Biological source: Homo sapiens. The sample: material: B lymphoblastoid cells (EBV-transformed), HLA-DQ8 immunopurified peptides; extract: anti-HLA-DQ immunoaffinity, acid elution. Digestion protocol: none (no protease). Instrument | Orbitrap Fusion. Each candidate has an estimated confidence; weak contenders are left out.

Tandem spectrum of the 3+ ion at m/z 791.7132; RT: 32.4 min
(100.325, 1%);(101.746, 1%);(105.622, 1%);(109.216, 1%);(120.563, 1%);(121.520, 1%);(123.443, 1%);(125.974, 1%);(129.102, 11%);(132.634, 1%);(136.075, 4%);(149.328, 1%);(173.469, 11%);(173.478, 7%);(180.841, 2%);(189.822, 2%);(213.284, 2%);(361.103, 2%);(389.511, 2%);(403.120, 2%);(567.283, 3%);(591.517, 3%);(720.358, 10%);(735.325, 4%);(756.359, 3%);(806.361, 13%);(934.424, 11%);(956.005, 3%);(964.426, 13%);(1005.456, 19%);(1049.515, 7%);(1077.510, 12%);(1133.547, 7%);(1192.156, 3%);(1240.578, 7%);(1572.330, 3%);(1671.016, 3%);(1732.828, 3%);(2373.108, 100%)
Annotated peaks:
m/z 806.36: y(7)
m/z 934.42: y(8) +Q
m/z 1005.46: y(9) +A
m/z 1133.55: y(10) +K
m/z 567.28: y(10)²⁺
m/z 735.33: b(5)
m/z 964.43: b(7) +TQ
m/z 1077.51: b(8) +I
m/z 1240.58: b(9) +Y
m/z 720.36: b(11)²⁺ +KA
m/z 1049.52: a(8)
m/z 2373.11: prec
m/z 136.08: immonium Y
Interpretation: YWDRNTQIYKAQAQTDRES
Match probability: 90%
Not ruled out: n/a
Modifications: none
Chemical formula: C102H153N31O35
Mass error: +1.4 ppm
Share of listed intensity explained: 74%
Bond coverage: 7 of 18
Protein's organism: Homo sapiens
Order not shown by the fragments: Y1-N5, T6-Q7, A13-S19